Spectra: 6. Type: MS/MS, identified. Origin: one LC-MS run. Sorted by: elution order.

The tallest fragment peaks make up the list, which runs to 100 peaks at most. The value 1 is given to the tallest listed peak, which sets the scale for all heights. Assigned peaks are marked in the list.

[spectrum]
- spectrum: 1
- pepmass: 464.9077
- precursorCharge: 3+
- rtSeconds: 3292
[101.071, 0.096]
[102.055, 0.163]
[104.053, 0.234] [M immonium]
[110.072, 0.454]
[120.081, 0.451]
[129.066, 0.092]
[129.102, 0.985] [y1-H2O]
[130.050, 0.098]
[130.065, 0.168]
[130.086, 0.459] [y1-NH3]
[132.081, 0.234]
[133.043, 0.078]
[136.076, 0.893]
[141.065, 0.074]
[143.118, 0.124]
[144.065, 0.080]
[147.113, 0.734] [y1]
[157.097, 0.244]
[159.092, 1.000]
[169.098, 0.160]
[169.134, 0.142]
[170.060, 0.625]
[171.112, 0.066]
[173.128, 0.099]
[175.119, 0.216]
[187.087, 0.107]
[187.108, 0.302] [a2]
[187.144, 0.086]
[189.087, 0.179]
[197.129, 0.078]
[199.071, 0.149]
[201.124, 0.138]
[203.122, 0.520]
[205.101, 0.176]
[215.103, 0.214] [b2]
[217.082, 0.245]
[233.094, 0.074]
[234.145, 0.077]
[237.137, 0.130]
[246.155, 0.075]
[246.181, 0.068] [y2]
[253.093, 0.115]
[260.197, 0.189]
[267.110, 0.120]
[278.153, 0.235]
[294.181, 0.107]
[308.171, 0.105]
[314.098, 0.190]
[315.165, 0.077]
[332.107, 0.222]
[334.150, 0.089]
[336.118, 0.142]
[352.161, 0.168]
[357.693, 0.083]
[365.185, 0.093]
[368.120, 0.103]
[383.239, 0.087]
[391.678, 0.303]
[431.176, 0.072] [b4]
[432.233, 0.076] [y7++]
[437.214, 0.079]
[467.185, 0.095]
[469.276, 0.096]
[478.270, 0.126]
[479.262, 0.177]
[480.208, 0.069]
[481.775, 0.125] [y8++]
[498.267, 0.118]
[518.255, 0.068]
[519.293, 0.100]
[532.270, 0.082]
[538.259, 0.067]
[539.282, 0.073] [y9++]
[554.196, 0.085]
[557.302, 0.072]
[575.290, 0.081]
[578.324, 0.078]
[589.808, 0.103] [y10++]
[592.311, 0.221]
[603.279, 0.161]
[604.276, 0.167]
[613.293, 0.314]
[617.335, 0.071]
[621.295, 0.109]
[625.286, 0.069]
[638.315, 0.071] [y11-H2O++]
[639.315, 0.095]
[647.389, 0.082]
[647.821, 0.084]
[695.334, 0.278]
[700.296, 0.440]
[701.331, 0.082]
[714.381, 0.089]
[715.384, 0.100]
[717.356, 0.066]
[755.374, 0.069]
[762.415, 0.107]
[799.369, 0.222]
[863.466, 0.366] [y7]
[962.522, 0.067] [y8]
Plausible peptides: {"VDTDVDM[+15.9949]INKVK": "99%"}
Mass error: +3.3 ppm; Residues whose order the peaks leave open: V1-D2, D6-K10

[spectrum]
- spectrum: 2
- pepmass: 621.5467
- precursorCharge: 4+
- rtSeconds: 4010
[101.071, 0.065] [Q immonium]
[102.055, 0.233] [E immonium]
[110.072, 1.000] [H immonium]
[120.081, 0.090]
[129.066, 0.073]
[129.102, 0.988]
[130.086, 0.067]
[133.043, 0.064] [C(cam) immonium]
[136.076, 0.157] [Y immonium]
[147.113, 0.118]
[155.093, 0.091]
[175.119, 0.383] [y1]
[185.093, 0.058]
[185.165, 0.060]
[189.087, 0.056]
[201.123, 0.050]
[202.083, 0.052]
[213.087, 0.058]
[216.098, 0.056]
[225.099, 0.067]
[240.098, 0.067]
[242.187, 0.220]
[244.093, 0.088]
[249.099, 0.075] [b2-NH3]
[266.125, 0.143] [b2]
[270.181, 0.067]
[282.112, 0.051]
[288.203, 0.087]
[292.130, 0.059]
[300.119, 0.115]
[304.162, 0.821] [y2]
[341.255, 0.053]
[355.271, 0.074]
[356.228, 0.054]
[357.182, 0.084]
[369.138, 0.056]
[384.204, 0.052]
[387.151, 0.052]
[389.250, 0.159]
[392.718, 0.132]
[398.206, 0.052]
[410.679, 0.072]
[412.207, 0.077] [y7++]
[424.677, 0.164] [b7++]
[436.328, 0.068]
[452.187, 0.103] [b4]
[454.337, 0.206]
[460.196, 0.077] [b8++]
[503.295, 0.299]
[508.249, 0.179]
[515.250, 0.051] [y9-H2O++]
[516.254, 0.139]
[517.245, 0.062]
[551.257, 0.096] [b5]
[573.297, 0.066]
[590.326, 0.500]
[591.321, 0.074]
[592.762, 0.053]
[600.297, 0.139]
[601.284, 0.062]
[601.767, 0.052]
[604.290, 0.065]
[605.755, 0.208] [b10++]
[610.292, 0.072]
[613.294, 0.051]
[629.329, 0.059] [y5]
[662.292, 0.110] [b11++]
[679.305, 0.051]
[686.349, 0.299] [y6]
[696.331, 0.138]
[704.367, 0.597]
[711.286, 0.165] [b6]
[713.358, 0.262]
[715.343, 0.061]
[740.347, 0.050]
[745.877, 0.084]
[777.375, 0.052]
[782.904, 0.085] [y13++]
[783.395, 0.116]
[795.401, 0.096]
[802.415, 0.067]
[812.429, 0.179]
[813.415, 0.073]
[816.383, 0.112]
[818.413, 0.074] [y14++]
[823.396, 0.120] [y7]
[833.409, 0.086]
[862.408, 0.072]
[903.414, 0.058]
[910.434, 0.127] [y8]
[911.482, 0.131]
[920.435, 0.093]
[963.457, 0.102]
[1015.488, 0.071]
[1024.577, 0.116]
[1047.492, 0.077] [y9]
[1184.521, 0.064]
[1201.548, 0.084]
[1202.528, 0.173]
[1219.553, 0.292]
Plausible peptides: {"HQADVC[+57.0215]HAYQILHSHGIPDER": "99%"}
Mass error: +0.7 ppm; Residues whose order the peaks leave open: H1-Q2, A3-D4, Y9-Q10, I17-D19
Likely also present: IKNENNVVIKIPSDSENSNTIR, 4+, precursor 621.83. Ions: b2 242.19, y2 288.20, b3 356.23, y3 389.25, y4 503.30, y5 590.33, y6 704.37, b6 713.36, b7 812.43, y7 833.41, b9 1024.58, y11 1219.55

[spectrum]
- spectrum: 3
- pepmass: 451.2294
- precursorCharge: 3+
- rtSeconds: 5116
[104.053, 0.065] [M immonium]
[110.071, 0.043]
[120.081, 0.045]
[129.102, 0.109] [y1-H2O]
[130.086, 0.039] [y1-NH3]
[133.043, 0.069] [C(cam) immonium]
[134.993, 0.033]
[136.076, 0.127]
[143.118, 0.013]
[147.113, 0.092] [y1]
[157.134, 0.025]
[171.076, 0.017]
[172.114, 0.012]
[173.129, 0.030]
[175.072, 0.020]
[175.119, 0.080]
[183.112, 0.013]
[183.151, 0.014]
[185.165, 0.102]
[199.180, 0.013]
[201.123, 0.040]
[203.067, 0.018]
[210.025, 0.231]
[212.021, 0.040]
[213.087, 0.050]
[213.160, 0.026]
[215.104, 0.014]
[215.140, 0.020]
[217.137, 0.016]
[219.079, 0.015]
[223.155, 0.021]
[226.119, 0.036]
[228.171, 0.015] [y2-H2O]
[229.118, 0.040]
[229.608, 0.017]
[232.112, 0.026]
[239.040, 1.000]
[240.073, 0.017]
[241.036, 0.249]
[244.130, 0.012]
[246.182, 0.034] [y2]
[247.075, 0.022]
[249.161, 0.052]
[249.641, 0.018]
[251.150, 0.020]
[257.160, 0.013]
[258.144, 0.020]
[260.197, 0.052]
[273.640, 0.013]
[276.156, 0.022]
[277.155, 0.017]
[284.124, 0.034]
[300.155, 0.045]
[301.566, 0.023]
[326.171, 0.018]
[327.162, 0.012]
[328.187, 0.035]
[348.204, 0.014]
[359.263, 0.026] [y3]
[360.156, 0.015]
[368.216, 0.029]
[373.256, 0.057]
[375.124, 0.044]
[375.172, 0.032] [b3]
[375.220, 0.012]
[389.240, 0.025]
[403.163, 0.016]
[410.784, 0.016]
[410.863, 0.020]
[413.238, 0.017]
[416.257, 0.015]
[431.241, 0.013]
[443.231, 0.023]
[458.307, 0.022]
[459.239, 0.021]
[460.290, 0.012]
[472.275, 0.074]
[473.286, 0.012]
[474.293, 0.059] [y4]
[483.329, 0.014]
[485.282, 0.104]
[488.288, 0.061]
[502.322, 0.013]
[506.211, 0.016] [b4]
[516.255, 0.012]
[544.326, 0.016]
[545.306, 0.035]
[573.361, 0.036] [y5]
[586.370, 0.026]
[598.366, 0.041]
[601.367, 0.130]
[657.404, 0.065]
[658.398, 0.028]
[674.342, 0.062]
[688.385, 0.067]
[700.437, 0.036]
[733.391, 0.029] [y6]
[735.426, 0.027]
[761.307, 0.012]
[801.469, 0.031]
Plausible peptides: {"MKDMLC[+57.0215]VDLVK": "90%"}
Mass error: -3.4 ppm; Residues whose order the peaks leave open: M1-D3
Likely also present: VLADLLEK, 2+, precursor 450.77. Ions: b2 213.16, y2 276.16, y3 389.24, y4 502.32, y6 688.39, y7 801.47

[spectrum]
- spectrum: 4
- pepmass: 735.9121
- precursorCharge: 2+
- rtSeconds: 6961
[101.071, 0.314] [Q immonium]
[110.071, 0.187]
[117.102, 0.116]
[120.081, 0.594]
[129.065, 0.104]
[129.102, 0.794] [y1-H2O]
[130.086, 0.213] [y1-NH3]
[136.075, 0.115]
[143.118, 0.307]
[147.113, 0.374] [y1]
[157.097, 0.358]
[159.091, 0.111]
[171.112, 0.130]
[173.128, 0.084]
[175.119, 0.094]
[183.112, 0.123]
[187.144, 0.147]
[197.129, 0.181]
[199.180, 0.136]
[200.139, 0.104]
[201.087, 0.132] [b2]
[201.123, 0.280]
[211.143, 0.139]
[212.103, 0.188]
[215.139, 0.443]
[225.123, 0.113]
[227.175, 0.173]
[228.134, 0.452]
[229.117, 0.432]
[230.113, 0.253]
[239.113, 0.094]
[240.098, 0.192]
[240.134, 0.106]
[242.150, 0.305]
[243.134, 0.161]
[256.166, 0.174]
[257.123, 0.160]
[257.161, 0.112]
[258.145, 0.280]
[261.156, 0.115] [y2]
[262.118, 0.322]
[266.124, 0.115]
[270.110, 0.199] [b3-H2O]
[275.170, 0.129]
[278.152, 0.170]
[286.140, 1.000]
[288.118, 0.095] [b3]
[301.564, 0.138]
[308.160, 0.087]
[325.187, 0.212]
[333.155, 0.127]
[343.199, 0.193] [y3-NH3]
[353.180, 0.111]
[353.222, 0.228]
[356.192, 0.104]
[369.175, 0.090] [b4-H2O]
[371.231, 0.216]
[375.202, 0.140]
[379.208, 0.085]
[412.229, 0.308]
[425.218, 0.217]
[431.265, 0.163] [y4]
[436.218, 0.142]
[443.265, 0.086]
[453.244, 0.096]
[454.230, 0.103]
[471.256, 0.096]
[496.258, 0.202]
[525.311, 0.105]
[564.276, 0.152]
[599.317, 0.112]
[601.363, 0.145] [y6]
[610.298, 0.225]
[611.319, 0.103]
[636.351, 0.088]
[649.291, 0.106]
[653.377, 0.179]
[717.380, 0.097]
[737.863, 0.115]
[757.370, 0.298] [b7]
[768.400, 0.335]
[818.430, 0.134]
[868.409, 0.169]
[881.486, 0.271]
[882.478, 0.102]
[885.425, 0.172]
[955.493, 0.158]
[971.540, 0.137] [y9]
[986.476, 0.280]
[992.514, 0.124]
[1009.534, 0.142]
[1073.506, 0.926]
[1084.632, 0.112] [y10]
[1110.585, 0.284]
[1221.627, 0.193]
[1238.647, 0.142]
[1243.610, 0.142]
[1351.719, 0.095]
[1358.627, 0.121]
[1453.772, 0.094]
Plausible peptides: {"AESVLEQIGIAVNK": "90%"}
Mass error: +0.5 ppm; Residues whose order the peaks leave open: A1-E2, E6-Q7, G9-I10, A11-V12
Likely also present: IDGISTQFNAFMK, 2+, precursor 736.37. Ions: b2 229.12, y2 278.15, b3 286.14, y3 425.22, y4 496.26, y5 610.30, y7 885.43, y8 986.48, y9 1073.51, y11 1243.61, y12 1358.63

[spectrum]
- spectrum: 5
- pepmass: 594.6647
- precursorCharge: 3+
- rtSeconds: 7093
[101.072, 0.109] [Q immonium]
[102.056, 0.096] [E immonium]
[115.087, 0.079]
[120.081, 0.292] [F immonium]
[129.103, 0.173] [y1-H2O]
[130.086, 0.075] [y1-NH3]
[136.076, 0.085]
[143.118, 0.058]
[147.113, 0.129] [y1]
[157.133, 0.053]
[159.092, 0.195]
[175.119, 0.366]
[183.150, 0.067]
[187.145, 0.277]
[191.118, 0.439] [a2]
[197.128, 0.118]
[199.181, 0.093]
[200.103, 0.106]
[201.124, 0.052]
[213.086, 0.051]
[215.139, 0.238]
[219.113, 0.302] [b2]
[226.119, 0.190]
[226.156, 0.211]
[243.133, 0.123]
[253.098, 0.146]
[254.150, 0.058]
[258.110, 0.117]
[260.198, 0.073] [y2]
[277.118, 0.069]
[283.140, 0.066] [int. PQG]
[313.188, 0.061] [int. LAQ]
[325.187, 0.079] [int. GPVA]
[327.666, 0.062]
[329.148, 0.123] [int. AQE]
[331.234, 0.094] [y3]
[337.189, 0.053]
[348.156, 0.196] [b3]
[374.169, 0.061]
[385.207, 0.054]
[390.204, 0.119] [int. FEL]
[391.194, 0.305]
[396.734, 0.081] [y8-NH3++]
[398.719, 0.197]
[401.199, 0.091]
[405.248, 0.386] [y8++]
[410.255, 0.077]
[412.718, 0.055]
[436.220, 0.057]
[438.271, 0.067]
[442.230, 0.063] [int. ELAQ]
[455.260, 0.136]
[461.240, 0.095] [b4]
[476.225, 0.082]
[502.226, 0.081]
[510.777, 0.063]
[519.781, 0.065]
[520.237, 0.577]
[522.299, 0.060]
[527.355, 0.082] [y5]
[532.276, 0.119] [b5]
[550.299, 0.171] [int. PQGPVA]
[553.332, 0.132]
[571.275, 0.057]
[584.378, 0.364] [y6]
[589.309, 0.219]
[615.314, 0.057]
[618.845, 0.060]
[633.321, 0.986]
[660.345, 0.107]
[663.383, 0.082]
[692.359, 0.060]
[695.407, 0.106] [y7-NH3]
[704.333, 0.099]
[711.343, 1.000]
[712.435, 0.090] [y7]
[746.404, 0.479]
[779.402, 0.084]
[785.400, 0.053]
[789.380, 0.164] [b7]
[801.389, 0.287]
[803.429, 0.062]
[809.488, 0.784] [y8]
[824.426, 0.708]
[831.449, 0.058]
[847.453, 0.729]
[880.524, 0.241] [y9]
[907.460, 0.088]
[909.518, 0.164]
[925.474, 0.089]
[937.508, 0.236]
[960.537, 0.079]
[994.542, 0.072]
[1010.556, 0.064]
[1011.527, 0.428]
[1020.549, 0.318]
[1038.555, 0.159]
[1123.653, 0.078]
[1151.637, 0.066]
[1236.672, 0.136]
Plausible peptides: {"AFELAQEIAPQGPVALK": "99%"}
Mass error: -0.0 ppm; Residues whose order the peaks leave open: A1-F2, Q6-E7, P13-V14
Likely also present: GPVREGDILTLLESER, 3+, precursor 595.32. Ions: y1 175.12, b3 254.15, y3 391.19, y4 520.24, y5 633.32, b7 711.34, y6 746.40, b8 824.43, y7 847.45, b9 937.51, y8 960.54, b10 1038.56, b11 1151.64

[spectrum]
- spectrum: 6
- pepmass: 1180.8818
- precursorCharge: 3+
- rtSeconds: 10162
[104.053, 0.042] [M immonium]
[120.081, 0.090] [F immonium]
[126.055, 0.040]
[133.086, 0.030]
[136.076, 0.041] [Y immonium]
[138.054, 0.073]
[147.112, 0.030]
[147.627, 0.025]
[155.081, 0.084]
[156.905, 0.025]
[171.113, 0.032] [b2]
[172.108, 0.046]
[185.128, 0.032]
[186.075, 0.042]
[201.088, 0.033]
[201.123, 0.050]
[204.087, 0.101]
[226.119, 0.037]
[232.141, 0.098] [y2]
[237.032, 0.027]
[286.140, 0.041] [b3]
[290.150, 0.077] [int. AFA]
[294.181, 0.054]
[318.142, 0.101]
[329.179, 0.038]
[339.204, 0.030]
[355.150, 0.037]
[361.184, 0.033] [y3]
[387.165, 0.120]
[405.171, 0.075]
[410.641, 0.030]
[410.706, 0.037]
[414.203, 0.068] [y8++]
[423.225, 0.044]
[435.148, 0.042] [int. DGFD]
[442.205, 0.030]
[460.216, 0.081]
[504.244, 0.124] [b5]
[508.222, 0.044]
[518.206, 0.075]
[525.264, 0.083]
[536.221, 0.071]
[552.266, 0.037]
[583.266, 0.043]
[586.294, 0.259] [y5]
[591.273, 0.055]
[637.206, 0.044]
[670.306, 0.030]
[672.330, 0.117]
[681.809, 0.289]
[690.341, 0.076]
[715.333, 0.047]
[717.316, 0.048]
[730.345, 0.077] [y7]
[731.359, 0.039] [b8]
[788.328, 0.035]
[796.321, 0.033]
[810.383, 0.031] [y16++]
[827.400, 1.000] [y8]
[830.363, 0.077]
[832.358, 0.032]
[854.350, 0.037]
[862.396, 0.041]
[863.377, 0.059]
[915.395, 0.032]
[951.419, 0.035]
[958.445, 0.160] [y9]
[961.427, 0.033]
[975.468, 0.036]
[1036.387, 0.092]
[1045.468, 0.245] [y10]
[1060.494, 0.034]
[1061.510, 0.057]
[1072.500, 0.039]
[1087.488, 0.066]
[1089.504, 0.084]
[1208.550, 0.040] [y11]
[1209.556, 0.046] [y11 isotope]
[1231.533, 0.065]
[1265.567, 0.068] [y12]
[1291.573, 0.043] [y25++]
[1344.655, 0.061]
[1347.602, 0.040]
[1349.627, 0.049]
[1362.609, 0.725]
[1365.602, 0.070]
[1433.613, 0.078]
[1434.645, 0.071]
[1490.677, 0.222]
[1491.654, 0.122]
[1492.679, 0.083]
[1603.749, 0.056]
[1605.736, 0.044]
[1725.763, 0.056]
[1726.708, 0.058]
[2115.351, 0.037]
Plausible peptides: {"LGDAFAVGDLNSDGFDDLVIGAP[+15.9949]GYSMPGSPQEGR": "90%"}
Mass error: +2.4 ppm; Residues whose order the peaks leave open: L1-G2, A4-F5, A6-G8, D9-L10, N11-V19, I20-P23, G29-S30, P31-Q32, G34-R35

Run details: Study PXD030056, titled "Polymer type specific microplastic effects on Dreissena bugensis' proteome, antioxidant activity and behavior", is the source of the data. The biological source of the sample is Dreissena rostriformis bugensis. The sample: material: digestive gland. The enzyme used for digestion was trypsin. The mass spectrometer used for acquisition was Q Exactive HF-X.